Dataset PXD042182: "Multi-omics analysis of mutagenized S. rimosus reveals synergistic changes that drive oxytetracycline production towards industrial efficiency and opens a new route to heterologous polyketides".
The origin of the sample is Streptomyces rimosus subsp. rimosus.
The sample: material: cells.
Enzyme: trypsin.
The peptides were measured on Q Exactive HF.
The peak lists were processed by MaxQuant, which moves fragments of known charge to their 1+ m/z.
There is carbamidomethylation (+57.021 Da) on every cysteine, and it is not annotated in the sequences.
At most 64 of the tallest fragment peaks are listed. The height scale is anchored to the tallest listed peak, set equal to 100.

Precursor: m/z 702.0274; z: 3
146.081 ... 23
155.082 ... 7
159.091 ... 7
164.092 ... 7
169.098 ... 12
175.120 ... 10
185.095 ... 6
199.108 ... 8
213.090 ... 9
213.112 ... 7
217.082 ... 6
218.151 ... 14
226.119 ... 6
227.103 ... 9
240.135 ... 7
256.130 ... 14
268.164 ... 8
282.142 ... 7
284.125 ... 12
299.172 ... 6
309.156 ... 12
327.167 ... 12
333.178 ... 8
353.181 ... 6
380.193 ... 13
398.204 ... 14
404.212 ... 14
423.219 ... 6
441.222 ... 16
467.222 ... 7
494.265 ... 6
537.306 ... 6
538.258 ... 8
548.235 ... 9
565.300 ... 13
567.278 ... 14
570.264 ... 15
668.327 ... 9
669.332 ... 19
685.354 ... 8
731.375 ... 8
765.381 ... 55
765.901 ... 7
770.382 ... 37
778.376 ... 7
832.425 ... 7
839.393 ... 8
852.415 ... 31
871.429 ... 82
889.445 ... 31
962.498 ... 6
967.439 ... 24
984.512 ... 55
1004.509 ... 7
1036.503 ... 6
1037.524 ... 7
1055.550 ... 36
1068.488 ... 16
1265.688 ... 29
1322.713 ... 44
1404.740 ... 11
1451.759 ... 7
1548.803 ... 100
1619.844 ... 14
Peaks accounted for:
int(GP)	155.082
int(PA)	169.098
y1	175.120
int(PE-CO)	199.108
int(GPA)	226.119
int(PE)	227.103
int(PAA)	240.135
b3	256.130
int(GPL)	268.164
int(PEG)	284.125
a4	299.172
b4-H2O	309.156
b4	327.167
b5-H2O	380.193
b5	398.204
y3	441.222
b6-H2O	467.222
int(PEGPL)	494.265
b7-H2O	538.258
int(PEGPLA)	565.300
y4	570.264
y5	669.332
y14-H2O^2	765.901
y6	770.382
b10	839.393
y7	871.429
y8	984.512
y9	1055.550
y11	1265.688
y12	1322.713
y13	1451.759
y14	1548.803
y15	1619.844
Matches: {"TGPAASAPEGPLALTTVEHER": "near certain, 99%"}
Modified residues: none | Calculated mass: 2103.0596 Da | Precursor error: +0.3 ppm | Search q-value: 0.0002 | Taxon: Streptomyces rimosus | Stretches of unproven order: T1-P3, P11-L12, H19-E20